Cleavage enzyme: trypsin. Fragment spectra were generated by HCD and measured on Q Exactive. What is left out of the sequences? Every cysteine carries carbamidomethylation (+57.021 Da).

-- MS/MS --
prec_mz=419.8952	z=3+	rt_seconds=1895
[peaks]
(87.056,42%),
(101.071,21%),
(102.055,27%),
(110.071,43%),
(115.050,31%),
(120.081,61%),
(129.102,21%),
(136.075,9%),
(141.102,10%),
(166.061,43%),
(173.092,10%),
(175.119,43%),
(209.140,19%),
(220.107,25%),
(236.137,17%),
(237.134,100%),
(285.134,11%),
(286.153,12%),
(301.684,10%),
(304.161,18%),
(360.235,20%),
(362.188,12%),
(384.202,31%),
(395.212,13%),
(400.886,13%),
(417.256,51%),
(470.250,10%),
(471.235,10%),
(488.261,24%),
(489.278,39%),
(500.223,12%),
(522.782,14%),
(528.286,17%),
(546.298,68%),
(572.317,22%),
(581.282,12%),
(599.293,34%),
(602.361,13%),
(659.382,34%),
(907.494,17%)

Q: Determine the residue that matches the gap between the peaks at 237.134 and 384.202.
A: The gap amounts to 147.068; the matching residue is phenylalanine (F) at residue mass 147.068.

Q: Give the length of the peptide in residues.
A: Its length is 9 residues.

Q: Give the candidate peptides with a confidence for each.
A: VHFSQLEK[GG]R (prob. 0.99)

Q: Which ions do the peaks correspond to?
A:
101.071  imm Q
102.055  imm E
110.071  imm H
120.081  imm F
175.119  y1
209.140  a2
237.134  b2
285.134  internal-HF
384.202  b3
417.256  y2
471.235  b4
500.223  internal-HFSQ
528.286  y3-H2O
546.298  y3
581.282  b5-H2O
599.293  b5
659.382  y4

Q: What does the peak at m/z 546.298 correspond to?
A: m/z 546.298 represents y3, namely the last 3 residues (EKR), charge 1+.

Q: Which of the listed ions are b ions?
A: b2, b3, b4 and b5.

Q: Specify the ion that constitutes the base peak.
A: m/z 237.134 corresponds to b2, i.e. the first 2 residues (VH), charge 1+.

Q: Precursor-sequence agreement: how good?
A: Against the calculated m/z of 419.8948, the error is +1.0 ppm.